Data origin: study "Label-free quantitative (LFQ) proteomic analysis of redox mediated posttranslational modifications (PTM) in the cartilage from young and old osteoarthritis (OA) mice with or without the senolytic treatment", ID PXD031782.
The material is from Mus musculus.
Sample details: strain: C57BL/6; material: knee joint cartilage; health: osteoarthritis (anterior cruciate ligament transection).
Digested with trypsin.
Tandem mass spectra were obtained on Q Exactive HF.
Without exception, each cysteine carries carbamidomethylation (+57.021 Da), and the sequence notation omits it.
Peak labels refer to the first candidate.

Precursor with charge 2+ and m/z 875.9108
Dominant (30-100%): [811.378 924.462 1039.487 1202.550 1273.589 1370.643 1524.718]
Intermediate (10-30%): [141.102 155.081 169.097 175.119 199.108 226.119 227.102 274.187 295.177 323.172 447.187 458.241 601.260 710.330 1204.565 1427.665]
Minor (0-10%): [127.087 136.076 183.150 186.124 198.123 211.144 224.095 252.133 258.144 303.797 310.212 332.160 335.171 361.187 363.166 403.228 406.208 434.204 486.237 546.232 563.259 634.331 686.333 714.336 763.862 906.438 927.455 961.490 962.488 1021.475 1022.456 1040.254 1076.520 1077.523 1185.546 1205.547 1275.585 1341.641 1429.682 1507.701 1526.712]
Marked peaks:
y1: 175.12
y2: 274.19
y3: 403.23
y4: 563.26
y5: 710.33
y6: 811.38
y7: 924.46
y8: 1039.49
y9: 1202.55
y10: 1273.59
y11: 1370.64
y12: 1427.67
y12++: 714.34
y13: 1524.72
b2: 227.10
y4-NH3: 546.23
y8-H2O: 1021.48
y8-NH3: 1022.46
y13-NH3: 1507.70
b4-H2O: 363.17
a2: 199.11
int. PG-CO: 127.09
int. PA-CO: 141.10
int. PG: 155.08
int. PA: 169.10
int. GPA: 226.12
int. PGP: 252.13
int. PGPA: 323.17
int. PAY: 332.16
int. PAYD: 447.19
int. PGPAY: 486.24
int. PGPAYD: 601.26
imm. Y: 136.08
Top hit: PEPGPAYDLTFCEVR (confidence 99%)
PTMs: only the fixed ones
Elemental formula: C78H115N19O25S
Error: +2.2 ppm
Intensity explained: 83%
Species: Mus musculus
Peptide ends: one end was not made by the enzyme